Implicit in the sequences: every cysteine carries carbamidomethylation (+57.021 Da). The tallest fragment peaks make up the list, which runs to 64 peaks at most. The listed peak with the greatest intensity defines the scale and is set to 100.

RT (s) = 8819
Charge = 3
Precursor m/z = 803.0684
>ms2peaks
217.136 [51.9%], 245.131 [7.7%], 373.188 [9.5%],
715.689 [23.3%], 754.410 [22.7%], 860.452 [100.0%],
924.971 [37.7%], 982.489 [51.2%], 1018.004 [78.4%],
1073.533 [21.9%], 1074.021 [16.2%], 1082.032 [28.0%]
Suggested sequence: MLQADEPDTFVLATNRTETVR - high
Modified residues: none
Formula: C102H167N29O36S
Mass error: -0.6 ppm
Cleavages seen: 6 of 20
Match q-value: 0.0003
Protein match: GDP-mannose 4,6-dehydratase (gmd, Q88LX8)
Species: Pseudomonas putida
Observed mass: 2406.183 Da
Ion assignments:
y13++ 754.410
y15++ 860.452
y16++ 924.971
y17++ 982.489
y18++ 1018.004
y19++ 1082.032
b2+ 245.131
b3+ 373.188
a2+ 217.136

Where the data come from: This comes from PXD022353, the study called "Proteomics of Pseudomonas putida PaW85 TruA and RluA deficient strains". The biological source of the sample is Pseudomonas putida KT2440. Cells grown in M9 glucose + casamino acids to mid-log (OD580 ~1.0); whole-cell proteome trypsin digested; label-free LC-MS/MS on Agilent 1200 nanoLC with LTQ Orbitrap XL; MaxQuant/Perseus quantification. Proteolytic enzyme: trypsin. The instrument used was LTQ Orbitrap XL.